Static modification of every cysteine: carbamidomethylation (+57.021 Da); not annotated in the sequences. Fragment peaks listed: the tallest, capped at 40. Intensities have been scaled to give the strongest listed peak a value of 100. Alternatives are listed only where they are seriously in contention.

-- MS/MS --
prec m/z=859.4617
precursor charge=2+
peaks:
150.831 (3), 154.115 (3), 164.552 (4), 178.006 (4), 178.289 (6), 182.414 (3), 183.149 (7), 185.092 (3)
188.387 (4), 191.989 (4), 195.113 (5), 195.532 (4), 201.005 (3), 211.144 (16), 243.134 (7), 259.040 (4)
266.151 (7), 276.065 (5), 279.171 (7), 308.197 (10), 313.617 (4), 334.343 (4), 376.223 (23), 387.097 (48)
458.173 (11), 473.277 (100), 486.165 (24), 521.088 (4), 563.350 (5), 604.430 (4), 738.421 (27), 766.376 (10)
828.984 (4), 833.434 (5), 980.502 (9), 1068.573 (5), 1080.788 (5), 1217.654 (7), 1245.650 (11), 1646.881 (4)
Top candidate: TIKTSGSSAFPPAPPLF
Assignment confidence: very likely, 90%
Mods: none
Elemental formula: C81H124N18O23
Theoretical neutral mass: 1716.9087 Da
Mass error: +0.1 ppm
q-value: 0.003
Source protein: Protein LTV1 homolog (T23D8.3, O02327)
Precursor neutral mass: 1716.909 Da
Assignments:
183.149: int PL-CO
195.113: int PP
211.144: int PL
266.151: int PPA
279.171: y2
308.197: int PPL
376.223: y3
473.277: y4
738.421: y7
833.434: b9
980.502: b10
1217.654: a13
1245.650: b13

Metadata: Organism of origin: Caenorhabditis elegans. Sample conditions: strain: syp-4::ha(ie29); gfp::cosa-1(meIs8); genotype: HA-tagged SYP-4, GFP-tagged COSA-1; material: meiotic nuclei from germline; time: young adult (48 hours after L1); medium: peptone-enriched nematode growth medium with E. coli OP50; treatment: bait: anti-HA antibody (SYP-4::HA); extract: anti-HA immunoprecipitation, in-gel digestion. The protein sample was treated with chymotrypsin for digestion.